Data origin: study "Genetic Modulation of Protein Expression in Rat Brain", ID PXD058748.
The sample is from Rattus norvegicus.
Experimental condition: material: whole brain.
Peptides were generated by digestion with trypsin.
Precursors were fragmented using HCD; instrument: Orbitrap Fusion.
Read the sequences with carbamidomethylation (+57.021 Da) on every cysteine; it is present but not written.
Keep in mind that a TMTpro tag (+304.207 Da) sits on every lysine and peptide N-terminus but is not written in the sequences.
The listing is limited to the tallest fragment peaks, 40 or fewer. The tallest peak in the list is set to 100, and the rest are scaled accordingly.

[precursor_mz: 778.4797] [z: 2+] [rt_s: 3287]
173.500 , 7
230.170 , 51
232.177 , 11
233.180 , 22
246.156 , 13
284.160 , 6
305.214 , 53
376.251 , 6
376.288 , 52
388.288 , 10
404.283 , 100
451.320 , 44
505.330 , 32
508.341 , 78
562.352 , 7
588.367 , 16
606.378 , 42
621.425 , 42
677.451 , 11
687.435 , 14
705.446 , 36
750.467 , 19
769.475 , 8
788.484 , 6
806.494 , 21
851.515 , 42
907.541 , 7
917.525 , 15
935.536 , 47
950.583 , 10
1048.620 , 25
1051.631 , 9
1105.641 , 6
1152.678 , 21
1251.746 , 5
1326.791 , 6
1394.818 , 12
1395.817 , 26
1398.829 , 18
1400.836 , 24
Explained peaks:
451.320 y1
508.341 y2
621.425 y3
750.467 y4
851.515 y5
950.583 y6
1051.631 y7
1152.678 y8
404.283 b1
505.330 b2
606.378 b3
705.446 b4
806.494 b5
935.536 b6
1048.620 b7
1105.641 b8
588.367 b3-18
687.435 b4-18
788.484 b5-18
917.525 b6-18
376.288 a1
677.451 a4
907.541 a6
769.475 precursor-18(2+)
305.214 intact tag
Suggested sequence: VTTVTEIGK
Conf.: 99%
Could also be: none
PTMs: only the fixed ones
Theoretical neutral mass: 1554.9478 Da
Source protein: Coatomer subunit alpha (Copa, G3V6T1)
Species: Rattus norvegicus
Neutral mass: 1554.945 Da